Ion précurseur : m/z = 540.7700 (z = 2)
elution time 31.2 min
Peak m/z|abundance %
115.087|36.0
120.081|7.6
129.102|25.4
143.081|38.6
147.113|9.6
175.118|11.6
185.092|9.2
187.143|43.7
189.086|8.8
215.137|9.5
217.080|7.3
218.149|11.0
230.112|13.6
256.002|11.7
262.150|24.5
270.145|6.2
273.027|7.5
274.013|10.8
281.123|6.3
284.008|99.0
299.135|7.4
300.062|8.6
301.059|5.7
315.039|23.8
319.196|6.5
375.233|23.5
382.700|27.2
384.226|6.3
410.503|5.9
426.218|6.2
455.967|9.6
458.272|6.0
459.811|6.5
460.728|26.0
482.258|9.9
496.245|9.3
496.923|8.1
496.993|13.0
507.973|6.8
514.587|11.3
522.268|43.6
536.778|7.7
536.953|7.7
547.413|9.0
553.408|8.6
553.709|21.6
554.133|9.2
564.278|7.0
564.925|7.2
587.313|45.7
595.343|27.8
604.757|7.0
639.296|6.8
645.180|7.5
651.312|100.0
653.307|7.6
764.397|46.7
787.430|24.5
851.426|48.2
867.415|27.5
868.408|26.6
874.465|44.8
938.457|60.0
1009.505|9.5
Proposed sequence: AASSLEM[Oxidation]LSR
Reliability: secure, 99%
Alternatives: -
PTMs: oxidation on M7; Mass error: -2.5 ppm; Matched intensity: 52%; Protein match: Intelectin-2 (ITLN2, Q8WWU7); Taxon: Homo sapiens; Stretches of unproven order: none
Fragment annotation:
651.312,y5
938.457,y8
851.426,y7
764.397,y6
587.313,y5-CH4SO
874.465,y8-CH4SO
522.268,y4
143.081,b2
115.087,a2
382.700,y6^2
460.728,y8-H2O^2
787.430,y7-CH4SO
262.150,y2
375.233,y3
230.112,b3
175.118,y1
496.245,y9-H2O^2
299.135,b4-H2O
426.218,y7^2
458.272,y4-CH4SO

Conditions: Sample origin: Homo sapiens. Acquired with HCD fragmentation.